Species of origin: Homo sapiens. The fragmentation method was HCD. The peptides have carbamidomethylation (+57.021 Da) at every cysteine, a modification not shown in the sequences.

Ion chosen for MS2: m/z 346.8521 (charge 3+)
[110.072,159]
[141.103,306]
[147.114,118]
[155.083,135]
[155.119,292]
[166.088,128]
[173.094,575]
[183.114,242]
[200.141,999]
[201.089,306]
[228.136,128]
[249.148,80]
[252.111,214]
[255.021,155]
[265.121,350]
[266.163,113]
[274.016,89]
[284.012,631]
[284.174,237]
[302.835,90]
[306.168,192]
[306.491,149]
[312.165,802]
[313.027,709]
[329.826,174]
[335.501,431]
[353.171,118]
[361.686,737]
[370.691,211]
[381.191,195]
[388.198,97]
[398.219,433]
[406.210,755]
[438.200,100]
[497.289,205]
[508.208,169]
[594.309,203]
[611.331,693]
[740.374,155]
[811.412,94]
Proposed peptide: NIAENVNHK (99%)
Mods: none
Formula: C43H71N15O15
Error: +8.7 ppm
Taxon: Homo sapiens
Observed mass: 1037.534 Da
Order not shown by the fragments: N1-I2
What each peak is:
[110.072,159] <imm(H)>
[141.103,306] <?>
[147.114,118] <y1>
[155.083,135] <?>
[155.119,292] <?>
[166.088,128] <?>
[173.094,575] <internal-AE-CO>
[183.114,242] <?>
[200.141,999] <a2>
[201.089,306] <internal-AE>
[228.136,128] <b2>
[249.148,80] <y4^2+>
[252.111,214] <internal-NH>
[255.021,155] <?>
[265.121,350] <?>
[266.163,113] <y2-H2O>
[274.016,89] <?>
[284.012,631] <?>
[284.174,237] <y2>
[302.835,90] <?>
[306.168,192] <y5^2+>
[306.491,149] <?>
[312.165,802] <?>
[313.027,709] <?>
[329.826,174] <?>
[335.501,431] <?>
[353.171,118] <?>
[361.686,737] <y6-H2O^2+>
[370.691,211] <y6^2+>
[381.191,195] <y3-NH3>
[388.198,97] <?>
[398.219,433] <y3>
[406.210,755] <y7^2+>
[438.200,100] <?>
[497.289,205] <y4>
[508.208,169] <?>
[594.309,203] <y5-NH3>
[611.331,693] <y5>
[740.374,155] <y6>
[811.412,94] <y7>